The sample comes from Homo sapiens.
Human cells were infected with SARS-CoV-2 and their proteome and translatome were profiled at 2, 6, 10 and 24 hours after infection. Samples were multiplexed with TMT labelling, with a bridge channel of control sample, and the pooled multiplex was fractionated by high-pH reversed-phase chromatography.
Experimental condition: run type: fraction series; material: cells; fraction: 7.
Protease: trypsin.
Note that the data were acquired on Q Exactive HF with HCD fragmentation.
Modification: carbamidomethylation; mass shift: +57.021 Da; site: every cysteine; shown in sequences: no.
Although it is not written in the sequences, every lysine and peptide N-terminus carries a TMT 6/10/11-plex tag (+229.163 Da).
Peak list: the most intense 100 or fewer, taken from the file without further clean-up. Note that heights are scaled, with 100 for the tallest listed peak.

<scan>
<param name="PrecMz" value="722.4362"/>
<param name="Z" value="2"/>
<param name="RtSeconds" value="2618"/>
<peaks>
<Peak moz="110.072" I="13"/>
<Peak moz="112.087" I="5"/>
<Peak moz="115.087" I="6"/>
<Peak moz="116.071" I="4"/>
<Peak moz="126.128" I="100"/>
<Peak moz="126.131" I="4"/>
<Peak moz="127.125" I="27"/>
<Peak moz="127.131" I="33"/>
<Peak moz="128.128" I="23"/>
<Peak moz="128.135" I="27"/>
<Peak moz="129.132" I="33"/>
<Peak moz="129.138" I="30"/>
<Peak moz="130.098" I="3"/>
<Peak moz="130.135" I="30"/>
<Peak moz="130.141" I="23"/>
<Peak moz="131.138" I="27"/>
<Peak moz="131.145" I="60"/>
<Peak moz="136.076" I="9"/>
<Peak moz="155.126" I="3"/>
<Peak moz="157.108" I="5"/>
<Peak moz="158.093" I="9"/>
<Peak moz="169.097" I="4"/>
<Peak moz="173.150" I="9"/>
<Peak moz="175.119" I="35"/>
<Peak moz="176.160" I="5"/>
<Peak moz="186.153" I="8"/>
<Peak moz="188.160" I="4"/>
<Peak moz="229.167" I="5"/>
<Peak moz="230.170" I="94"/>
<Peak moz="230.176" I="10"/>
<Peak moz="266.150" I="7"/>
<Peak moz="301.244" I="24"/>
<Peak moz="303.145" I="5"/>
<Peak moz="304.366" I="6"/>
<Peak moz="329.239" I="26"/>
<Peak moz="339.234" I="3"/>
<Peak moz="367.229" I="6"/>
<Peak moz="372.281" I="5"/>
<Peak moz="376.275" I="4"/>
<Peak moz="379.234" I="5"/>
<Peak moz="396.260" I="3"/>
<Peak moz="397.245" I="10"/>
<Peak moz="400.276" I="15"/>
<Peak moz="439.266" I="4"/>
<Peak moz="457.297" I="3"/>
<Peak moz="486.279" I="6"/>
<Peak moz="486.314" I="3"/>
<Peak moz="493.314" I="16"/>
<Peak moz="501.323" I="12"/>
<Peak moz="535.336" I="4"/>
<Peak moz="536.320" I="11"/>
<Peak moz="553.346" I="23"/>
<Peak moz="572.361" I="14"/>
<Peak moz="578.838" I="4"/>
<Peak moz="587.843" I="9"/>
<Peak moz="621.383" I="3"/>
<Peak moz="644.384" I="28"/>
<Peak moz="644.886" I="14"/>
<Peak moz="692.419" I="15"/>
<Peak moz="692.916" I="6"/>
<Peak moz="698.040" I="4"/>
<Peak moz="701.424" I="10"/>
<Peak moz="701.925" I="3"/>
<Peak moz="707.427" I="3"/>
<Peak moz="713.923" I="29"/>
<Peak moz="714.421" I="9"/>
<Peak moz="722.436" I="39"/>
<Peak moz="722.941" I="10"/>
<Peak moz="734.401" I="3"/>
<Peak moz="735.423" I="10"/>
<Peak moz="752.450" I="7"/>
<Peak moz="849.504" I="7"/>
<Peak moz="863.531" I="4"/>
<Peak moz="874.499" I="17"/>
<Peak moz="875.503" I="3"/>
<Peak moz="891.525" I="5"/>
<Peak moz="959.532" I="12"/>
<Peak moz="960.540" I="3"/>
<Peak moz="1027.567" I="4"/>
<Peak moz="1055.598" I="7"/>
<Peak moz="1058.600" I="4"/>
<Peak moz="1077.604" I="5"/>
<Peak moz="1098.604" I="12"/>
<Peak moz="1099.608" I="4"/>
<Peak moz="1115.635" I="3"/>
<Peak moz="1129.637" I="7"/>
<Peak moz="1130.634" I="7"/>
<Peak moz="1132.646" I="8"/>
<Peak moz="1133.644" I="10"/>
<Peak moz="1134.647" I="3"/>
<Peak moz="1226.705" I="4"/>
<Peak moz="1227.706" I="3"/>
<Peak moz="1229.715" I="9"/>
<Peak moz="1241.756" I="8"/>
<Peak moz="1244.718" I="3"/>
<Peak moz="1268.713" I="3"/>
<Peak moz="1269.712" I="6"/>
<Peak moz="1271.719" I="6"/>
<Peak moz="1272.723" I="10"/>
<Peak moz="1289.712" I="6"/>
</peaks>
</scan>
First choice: VATAYRPPALR
Confidence: 0.99
Modified residues: only the fixed ones
Theoretical neutral mass: 1442.8561 Da
Error: +1.2 ppm
Intensity explained: 72%
Backbone bonds with an ion: 8 of 10
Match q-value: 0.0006
Species: Homo sapiens
Labelled peaks:
112.087,immonium R-NH3
126.128,tag reporter
126.131,tag reporter
127.125,tag reporter
127.131,tag reporter
128.128,tag reporter
128.135,tag reporter
129.132,tag reporter
129.138,tag reporter
130.135,tag reporter
130.141,tag reporter
131.138,tag reporter
131.145,tag reporter
136.076,immonium Y
157.108,y1-H2O
158.093,y1-NH3
175.119,y1
230.170,cleaved tag
266.150,int(PPA)
301.244,a1
329.239,b1
372.281,a2
379.234,int(PPAL)
400.276,b2
439.266,y4-NH3
486.279,b7-NH3 2+
501.323,b3
536.320,y5-NH3
553.346,y5
572.361,b4
578.838,b9 2+
692.419,y6-NH3
707.427,a5
713.923,prec-NH3 2+
714.421,prec-NH3 2+ isotope
722.436,prec 2+
722.941,prec 2+ isotope
735.423,b5
863.531,a6
874.499,b6-NH3
875.503,b6-NH3 isotope
891.525,b6
1027.567,y9-NH3
1098.604,y10-NH3
1099.608,y10-NH3 isotope
1115.635,y10